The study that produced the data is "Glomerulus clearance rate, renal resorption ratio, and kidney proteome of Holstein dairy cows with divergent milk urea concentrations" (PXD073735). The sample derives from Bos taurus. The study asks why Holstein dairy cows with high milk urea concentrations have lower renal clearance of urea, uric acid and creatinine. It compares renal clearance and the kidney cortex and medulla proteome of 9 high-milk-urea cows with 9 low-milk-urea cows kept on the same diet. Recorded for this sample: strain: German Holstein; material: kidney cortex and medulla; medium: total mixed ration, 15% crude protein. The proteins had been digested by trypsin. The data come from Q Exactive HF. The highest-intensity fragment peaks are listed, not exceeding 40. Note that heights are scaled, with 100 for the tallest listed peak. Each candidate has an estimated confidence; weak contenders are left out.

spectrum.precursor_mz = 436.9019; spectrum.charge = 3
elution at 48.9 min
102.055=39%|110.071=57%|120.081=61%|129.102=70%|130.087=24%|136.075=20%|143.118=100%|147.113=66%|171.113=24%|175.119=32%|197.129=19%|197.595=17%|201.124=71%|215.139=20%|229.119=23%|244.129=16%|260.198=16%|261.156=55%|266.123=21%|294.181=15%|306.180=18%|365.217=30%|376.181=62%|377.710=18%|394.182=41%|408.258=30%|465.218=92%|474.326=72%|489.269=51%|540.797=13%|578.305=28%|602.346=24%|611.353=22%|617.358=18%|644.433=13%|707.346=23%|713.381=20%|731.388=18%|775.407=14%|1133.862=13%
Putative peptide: HQQALEILDNK - near certain
Share of listed intensity explained: 59% | Bond coverage: 9 of 10 | From protein: Secernin-3 (SCRN3, Q17QS0) | Protein positions: 355-365 | Neutral mass: 1307.684 Da | Order taken from the database: H1-Q2
Fragment matches:
102.055=39% <immonium E>|110.071=57% <immonium H>|120.081=61% <unassigned>|129.102=70% <y1-H2O>|130.087=24% <y1-NH3>|136.075=20% <unassigned>|143.118=100% <unassigned>|147.113=66% <y1>|171.113=24% <unassigned>|175.119=32% <unassigned>|197.129=19% <unassigned>|197.595=17% <b3(2+)>|201.124=71% <internal LD-CO>|215.139=20% <unassigned>|229.119=23% <internal LD>|244.129=16% <y2-NH3>|260.198=16% <unassigned>|261.156=55% <y2>|266.123=21% <b2>|294.181=15% <unassigned>|306.180=18% <unassigned>|365.217=30% <unassigned>|376.181=62% <y3>|377.710=18% <unassigned>|394.182=41% <b3>|408.258=30% <unassigned>|465.218=92% <b4>|474.326=72% <unassigned>|489.269=51% <y4>|540.797=13% <unassigned>|578.305=28% <b5>|602.346=24% <y5>|611.353=22% <unassigned>|617.358=18% <unassigned>|644.433=13% <unassigned>|707.346=23% <b6>|713.381=20% <y6-H2O>|731.388=18% <y6>|775.407=14% <unassigned>|1133.862=13% <unassigned>